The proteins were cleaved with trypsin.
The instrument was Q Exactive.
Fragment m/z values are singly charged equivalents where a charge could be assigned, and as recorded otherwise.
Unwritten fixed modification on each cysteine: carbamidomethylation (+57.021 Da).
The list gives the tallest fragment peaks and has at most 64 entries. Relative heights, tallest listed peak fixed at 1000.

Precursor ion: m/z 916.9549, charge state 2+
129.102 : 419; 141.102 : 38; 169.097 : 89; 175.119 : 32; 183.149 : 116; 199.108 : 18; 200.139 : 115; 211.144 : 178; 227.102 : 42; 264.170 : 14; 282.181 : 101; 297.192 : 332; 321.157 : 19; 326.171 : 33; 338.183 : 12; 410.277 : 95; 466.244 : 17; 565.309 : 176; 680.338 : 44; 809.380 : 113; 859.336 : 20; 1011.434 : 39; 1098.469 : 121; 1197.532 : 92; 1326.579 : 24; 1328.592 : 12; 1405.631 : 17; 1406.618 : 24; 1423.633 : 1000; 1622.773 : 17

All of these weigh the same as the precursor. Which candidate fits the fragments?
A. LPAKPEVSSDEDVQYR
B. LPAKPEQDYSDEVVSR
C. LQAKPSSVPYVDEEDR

A fits best. Matched b and y fragment ions: 15 for A, 8 for B and 1 for C.

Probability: 0.99
Matched peaks: 175.119 -> y1 +R, 338.183 -> y2 +Y, 466.244 -> y3 +Q, 565.309 -> y4 +V, 680.338 -> y5 +D, 809.380 -> y6 +E, 1011.434 -> y8 +SD, 1098.469 -> y9 +S, 1197.532 -> y10 +V, 1326.579 -> y11 +E, 1423.633 -> y12 +P, 1622.773 -> y14 +AK, 211.144 -> b2 +LP, 282.181 -> b3 +A, 410.277 -> b4 +K, 321.157 -> y2-NH3, 1405.631 -> y12-H2O, 1406.618 -> y12-NH3, 264.170 -> b3-H2O, 183.149 -> a2, 141.102 -> internal PA-CO, 169.097 -> internal PA, 199.108 -> internal PE-CO, 200.139 -> internal AK, 227.102 -> internal PE, 297.192 -> internal PAK, 326.171 -> internal PEV